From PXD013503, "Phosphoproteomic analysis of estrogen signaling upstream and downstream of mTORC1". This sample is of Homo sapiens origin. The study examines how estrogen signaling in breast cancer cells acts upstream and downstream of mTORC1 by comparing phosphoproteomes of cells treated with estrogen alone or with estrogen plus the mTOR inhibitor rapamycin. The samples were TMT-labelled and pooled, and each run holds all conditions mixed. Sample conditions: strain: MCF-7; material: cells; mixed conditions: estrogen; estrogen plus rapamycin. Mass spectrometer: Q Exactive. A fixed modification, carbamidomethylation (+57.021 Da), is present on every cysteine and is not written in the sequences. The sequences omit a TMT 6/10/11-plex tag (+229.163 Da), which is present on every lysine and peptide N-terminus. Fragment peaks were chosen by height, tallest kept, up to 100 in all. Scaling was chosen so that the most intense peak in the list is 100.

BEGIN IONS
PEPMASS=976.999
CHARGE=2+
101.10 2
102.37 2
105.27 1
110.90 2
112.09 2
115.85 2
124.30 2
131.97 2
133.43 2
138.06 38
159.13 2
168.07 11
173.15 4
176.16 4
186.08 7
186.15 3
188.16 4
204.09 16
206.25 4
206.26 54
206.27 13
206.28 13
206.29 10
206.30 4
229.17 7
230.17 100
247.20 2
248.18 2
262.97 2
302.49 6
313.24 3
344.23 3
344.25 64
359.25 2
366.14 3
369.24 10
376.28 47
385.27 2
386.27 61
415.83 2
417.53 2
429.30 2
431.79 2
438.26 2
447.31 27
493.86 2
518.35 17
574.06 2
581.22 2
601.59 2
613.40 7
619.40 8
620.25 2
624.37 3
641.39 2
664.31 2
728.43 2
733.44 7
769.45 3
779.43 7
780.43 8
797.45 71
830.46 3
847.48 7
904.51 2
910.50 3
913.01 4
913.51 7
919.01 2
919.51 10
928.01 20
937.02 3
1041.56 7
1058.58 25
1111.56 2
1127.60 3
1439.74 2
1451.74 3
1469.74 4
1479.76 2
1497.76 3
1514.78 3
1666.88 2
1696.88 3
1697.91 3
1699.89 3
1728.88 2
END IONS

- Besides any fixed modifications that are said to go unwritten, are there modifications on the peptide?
  Yes. On the peptide: phosphorylation on S6.

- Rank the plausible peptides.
  RPSASS[Phospho]PNNNTAAK
Probability: 98%

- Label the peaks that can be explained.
  112.09 (R-NH3 immonium), 230.17 (intact tag), 359.25 (y1-NH3), 376.28 (y1), 386.27 (b1), 429.30 (y2-H2O), 447.31 (y2), 518.35 (y3), 613.40 (a4), 619.40 (y4), 624.37 (b4-NH3), 641.39 (b4), 728.43 (b5), 733.44 (y5), 797.45 (b6-H3PO4), 830.46 (y6-NH3), 847.48 (y6), 928.01 (parent-H3PO4^2), 1041.56 (y8-NH3), 1058.58 (y8), 1127.60 (y9-H3PO4), 1469.74 (y13-H3PO4), 1479.76 (b13-H3PO4)

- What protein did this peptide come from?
  Lysine-specific demethylase PHF2 (PHF2, O75151), residues 1054 to 1067.